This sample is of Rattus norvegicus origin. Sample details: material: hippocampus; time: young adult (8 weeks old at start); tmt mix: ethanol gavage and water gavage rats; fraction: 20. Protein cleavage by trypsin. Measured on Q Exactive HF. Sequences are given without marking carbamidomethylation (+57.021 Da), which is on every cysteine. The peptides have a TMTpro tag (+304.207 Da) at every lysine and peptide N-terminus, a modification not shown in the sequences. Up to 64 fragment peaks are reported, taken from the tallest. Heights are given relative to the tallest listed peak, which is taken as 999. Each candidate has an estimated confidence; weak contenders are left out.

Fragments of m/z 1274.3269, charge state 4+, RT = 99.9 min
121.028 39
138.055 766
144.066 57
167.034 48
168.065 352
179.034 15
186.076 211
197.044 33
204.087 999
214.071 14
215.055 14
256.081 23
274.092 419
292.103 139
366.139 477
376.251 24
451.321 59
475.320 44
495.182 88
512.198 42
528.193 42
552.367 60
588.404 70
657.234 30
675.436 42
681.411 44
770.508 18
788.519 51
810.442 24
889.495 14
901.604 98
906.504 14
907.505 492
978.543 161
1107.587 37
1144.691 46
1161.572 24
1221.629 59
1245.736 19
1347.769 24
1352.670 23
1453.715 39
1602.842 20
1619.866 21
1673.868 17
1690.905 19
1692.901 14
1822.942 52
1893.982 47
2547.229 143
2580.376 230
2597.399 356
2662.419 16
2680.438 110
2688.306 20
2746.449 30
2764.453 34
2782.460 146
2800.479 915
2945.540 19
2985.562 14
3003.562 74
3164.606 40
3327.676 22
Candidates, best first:
* AVISLLNETMNEAPEETK carrying about 2497 Da of N-glycan of unsettled composition (0.90)
Fragment matches:
| m/z | ion |
|---|---|
| 451.321 | y1 |
| 552.367 | y2 |
| 681.411 | y3 |
| 907.505 | y5 |
| 978.543 | y6 |
| 1107.587 | y7 |
| 1221.629 | y8 |
| 1352.670 | y9 |
| 1453.715 | y10 |
| 376.251 | b1 |
| 475.320 | b2 |
| 588.404 | b3 |
| 675.436 | b4 |
| 788.519 | b5 |
| 901.604 | b6 |
| 1144.691 | b8 |
| 1245.736 | b9 |
| 1619.866 | b12 |
| 1690.905 | b13 |
| 889.495 | y5-H2O |
| 770.508 | b5-H2O |
| 1602.842 | b12-NH3 |
| 1673.868 | b13-NH3 |
| 138.055 | HexNAc fragment oxonium |
| 144.066 | HexNAc fragment oxonium |
| 168.065 | HexNAc-2H2O oxonium |
| 186.076 | HexNAc-H2O oxonium |
| 204.087 | HexNAc oxonium |
| 366.139 | HexHexNAc oxonium |
| 512.198 | HexHexNAcFuc oxonium |
| 528.193 | Hex2HexNAc oxonium |
| 2597.399 | Y0 |
| 2800.479 | Y1 |
| 3003.562 | Y2 |
| 3327.676 | Y4 |